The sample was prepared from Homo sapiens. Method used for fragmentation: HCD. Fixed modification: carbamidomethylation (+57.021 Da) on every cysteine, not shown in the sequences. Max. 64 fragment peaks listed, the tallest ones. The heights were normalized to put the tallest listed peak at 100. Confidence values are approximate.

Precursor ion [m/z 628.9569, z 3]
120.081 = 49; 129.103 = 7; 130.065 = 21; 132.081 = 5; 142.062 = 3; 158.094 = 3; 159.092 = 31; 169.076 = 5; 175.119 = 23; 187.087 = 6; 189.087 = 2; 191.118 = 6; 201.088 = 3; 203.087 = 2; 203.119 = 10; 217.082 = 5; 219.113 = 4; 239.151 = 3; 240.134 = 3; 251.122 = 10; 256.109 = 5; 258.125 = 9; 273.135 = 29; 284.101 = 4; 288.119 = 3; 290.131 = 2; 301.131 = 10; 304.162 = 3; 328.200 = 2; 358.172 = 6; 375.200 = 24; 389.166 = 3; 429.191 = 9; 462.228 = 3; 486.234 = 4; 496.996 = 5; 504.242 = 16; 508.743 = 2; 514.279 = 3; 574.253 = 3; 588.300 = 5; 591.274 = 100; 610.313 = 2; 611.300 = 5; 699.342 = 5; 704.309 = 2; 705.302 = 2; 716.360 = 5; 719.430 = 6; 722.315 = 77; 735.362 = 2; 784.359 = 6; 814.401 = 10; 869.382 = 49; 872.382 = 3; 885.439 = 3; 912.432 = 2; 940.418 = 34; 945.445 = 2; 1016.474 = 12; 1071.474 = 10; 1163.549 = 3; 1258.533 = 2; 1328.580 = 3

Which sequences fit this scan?
[Acetyl]-GTVEKAWMAFMSEAER 99%

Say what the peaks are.
120.081 = imm F; 158.094 = y1-NH3; 159.092 = imm W; 175.119 = y1; 189.087 = internal-SE-CO; 191.118 = internal-AF-CO; 201.088 = b2; 203.087 = internal-MA; 217.082 = internal-SE; 219.113 = internal-AF; 258.125 = internal-AW; 288.119 = internal-SEA; 304.162 = y2; 358.172 = y3-NH3; 375.200 = y3; 389.166 = internal-AWM; 429.191 = b4; 486.234 = y4-H2O; 504.242 = y4; 508.743 = b9++; 574.253 = y5-NH3; 591.274 = y5; 610.313 = b6-H2O; 611.300 = b6-NH3; 704.309 = y6-H2O; 722.315 = y6; 784.359 = y13-H2O++; 814.401 = b7; 869.382 = y7; 940.418 = y8; 945.445 = b8; 1016.474 = b9; 1071.474 = y9; 1163.549 = b10; 1328.580 = y11

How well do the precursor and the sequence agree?
From the calculated m/z, 628.9588, an error of -3.0 ppm follows.

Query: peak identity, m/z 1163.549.
The signal at m/z 1163.549 corresponds to b10, namely the first 10 residues (GTVEKAWMAF), charge 1+.